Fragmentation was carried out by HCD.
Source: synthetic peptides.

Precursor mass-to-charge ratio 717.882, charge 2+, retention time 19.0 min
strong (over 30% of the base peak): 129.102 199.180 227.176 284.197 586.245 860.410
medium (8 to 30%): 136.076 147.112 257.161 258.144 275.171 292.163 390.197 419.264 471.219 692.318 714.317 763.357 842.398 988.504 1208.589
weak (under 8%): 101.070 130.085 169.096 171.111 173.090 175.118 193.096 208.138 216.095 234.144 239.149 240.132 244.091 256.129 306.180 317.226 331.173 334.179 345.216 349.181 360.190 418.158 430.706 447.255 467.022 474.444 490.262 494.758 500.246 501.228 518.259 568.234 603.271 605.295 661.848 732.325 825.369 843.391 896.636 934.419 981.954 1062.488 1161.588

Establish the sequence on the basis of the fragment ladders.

The uncharged mass of the precursor at m/z 717.882 (2+) is 1433.749 Da.

Take water plus a proton (19.018) as the start and read the y series from the C-terminus:
y1 147.112: +128.094 = K
y2 275.171: +128.059 = Q
y3 390.197: +115.026 = D
y4 518.259: +128.062 = Q
y5 605.295: +87.036 = S
y6 692.318: +87.023 = S
y7 763.357: +71.039 = A
y8 860.410: +97.053 = P
y9 988.504: +128.094 = K
y11 1208.589: +220.085 = tentatively G + Y, order unknown
Gap from the last y ion to MH+: 226.17 = perhaps L/I + L/I

We read the b series from the N-terminus, starting from a proton (1.007):
b2 227.176: +226.169 = perhaps L/I + L/I
b3 284.197: +57.021 = G
b4 447.255: +163.058 = Y

The steps fix [226.169]GYKPASSQDQK, where a mass stands for residues that they leave open.

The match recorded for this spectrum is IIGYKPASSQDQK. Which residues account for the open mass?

II weighs 226.168, for the gap of 226.169.
Whole peptide: calculated 1433.751 Da, measured 1433.749.

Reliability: 0.99
Peak annotations: 129.102 = y1-H2O+, 860.410 = y8+, 199.180 = a2+, 227.176 = b2+, 284.197 = b3+, 586.245 = PASSQD internal, 258.144 = y2-NH3+, 419.264 = a4+, 692.318 = y6+, 257.161 = y2-H2O+, 1208.589 = y11+, 136.076 = imm Y, 292.163 = YK internal, 988.504 = y9+, 275.171 = y2+, 147.112 = y1+, 842.398 = y8-H2O+, 390.197 = y3+, 763.357 = y7+, 471.219 = PASSQ internal, 843.391 = y8-NH3+, 605.295 = y5+, 418.158 = SSQD internal, 130.085 = y1-NH3+, 494.758 = y9++, 256.129 = PAS internal, 244.091 = QD internal, 101.070 = imm Q, 501.228 = y4-NH3+, 518.259 = y4+, 447.255 = b4+, 430.706 = y8++, 171.111 = IG internal, 500.246 = y4-H2O+, 169.096 = PA internal